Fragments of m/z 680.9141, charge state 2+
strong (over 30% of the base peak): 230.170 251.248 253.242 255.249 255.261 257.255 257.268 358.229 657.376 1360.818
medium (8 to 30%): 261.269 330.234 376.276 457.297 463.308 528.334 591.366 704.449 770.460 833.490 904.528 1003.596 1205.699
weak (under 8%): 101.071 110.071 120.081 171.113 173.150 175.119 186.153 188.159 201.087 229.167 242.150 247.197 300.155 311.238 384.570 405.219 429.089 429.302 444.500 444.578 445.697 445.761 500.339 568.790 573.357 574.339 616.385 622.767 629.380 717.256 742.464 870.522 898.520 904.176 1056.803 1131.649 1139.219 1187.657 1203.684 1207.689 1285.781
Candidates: {"(tmt)-QVAEIQSK(tmt)": "near certain, 99%"}
Modifications: a TMT 6/10/11-plex tag on the N-terminus and a TMT 6/10/11-plex tag on K8 | Calculated mass: 1359.8128 Da | Intensity explained: 43% | Bonds covered: 7 of 7 | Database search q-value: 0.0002 | Precursor neutral mass: 1359.814 Da
Peak labels: whole tag (230.170); b1+ (358.229); parent+ (1360.818); b4+ (657.376); a1+ (330.234); b2+ (457.297); b3+ (528.334); y2+ (463.308); y1+ (376.276); y3+ (591.366); y4+ (704.449); y6+ (904.528); b5+ (770.460); y7+ (1003.596); y5+ (833.490); a2+ (429.302); a4+ (629.380); b6+ (898.520); a5+ (742.464); y3-NH3+ (574.339); internal VAE (300.155); a6+ (870.522); a3+ (500.339); Imm-Q (101.071); y3-H2O+ (573.357)

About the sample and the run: The material is from Cyprinodon variegatus. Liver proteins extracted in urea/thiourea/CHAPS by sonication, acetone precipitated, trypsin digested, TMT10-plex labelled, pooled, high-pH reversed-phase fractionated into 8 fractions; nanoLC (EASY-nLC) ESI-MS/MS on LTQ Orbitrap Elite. Sample conditions: run type: fraction series; material: liver; sex: male; TMT mix: 5 ethinyl estradiol 100 ng/L pools and 5 solvent control (DMSO) pools; time: 7 days exposure. The digest was prepared with trypsin. These spectra were measured on LTQ Orbitrap Elite.